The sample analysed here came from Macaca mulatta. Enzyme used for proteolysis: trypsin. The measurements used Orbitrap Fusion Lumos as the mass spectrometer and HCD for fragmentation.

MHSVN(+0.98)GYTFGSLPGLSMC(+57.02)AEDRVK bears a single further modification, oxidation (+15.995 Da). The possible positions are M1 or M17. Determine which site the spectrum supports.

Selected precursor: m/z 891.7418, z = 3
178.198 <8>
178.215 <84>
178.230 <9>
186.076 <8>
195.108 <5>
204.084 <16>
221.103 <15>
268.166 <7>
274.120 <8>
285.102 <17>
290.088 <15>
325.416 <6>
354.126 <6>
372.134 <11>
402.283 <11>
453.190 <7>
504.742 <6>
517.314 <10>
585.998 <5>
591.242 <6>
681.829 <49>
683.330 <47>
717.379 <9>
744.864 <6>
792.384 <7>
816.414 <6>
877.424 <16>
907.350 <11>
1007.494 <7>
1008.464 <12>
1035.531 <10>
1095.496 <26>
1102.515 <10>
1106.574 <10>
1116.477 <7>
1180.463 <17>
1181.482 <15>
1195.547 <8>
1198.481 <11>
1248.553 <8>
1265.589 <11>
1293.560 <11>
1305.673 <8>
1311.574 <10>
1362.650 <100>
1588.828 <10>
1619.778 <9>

M1 bears the modification, and the peptide is M(+15.99)HSVN(+0.98)GYTFGSLPGLSMC(+57.02)AEDRVK. A fit to y12²⁺ at 681.829, y9 at 1095.496 and y12 at 1362.650 is obtained with M1 and not with M17.

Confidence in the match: 85%
Peak annotations:
ion	m/z
b2-CH4SO	221.103
int(LPG)	268.166
b2	285.102
b3-H2O	354.126
b3	372.134
y3	402.283
b4-H2O	453.190
y8²⁺	504.742
y4	517.314
b11-NH3²⁺	591.242
y12²⁺	681.829
y6	717.379
y7	877.424
b8	907.350
y18-NH3²⁺	1007.494
y8	1008.464
y9	1095.496
b11-H2O	1180.463
b11	1198.481
y11-NH3	1248.553
y11	1265.589
b12-H2O	1293.560
b12	1311.574
y12	1362.650
y15	1619.778